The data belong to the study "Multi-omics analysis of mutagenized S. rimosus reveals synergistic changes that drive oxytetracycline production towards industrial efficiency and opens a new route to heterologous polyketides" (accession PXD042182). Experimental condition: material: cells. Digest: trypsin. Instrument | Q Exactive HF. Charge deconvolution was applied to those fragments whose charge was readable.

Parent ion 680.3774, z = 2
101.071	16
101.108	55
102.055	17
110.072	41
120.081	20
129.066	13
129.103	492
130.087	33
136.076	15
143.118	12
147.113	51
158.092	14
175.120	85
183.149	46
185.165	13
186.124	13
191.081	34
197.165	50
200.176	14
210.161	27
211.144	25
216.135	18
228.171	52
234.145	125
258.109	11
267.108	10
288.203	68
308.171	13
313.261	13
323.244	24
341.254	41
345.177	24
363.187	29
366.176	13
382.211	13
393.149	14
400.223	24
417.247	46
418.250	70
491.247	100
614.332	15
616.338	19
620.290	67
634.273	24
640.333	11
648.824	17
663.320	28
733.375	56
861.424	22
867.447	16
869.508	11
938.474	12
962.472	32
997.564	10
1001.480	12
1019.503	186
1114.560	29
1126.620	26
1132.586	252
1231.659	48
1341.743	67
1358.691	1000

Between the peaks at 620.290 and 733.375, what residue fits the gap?
Peak-to-peak difference 113.085; matches leucine or isoleucine (L/I), residue mass 113.084.

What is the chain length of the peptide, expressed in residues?
Peptide length = 13 residues.

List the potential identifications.
KVLGTQLEGAESK
Confidence: 0.99
Alternatives: none found

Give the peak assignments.
ion	m/z
y1	147.113
y2	234.145
y3	363.187
y5	491.247
y6	620.290
y7	733.375
y8	861.424
y9	962.472
y10	1019.503
y11	1132.586
y12	1231.659
y12++	616.338
b2	228.171
b3	341.254
b8	869.508
b10	997.564
b11	1126.620
y1-H2O	129.103
y1-NH3	130.087
y2-H2O	216.135
y3-H2O	345.177
y10-H2O	1001.480
y11-H2O	1114.560
b2-H2O	210.161
b2-NH3	211.144
b3-H2O	323.244
a1	101.108
a2	200.176
a3	313.261
int. EGA	258.109
int. LGTQ	400.223
Imm-Q	101.071
Imm-E	102.055